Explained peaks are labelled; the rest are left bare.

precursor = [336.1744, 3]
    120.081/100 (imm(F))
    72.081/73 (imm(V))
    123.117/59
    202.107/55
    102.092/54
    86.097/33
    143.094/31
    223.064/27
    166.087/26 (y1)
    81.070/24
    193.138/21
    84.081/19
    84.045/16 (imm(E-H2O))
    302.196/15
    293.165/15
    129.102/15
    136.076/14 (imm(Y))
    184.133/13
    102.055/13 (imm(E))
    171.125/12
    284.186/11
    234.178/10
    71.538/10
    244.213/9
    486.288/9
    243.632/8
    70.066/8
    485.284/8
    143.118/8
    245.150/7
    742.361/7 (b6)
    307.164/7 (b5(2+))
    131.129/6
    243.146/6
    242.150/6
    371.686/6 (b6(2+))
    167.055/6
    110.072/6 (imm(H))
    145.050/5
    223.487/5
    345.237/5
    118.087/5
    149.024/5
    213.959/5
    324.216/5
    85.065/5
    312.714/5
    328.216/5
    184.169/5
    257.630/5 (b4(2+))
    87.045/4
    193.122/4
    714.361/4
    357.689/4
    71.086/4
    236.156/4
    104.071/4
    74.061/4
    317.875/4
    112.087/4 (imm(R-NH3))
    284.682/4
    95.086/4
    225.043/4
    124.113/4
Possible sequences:
#1 GHRYVEVF	85%
Molecular formula: C47H67N13O12 | Calculated monoisotopic mass: 1005.5032 Da | Share of listed intensity explained: 31% | Cleavages seen: 4 of 7 | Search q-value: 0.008 | Precursor neutral mass: 1005.501 Da | Stretches of unproven order: G1-Y4

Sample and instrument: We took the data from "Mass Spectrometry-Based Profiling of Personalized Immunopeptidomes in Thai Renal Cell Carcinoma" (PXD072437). Derived from Homo sapiens. No protease was used to prepare these peptides. Acquired on Q Exactive HF.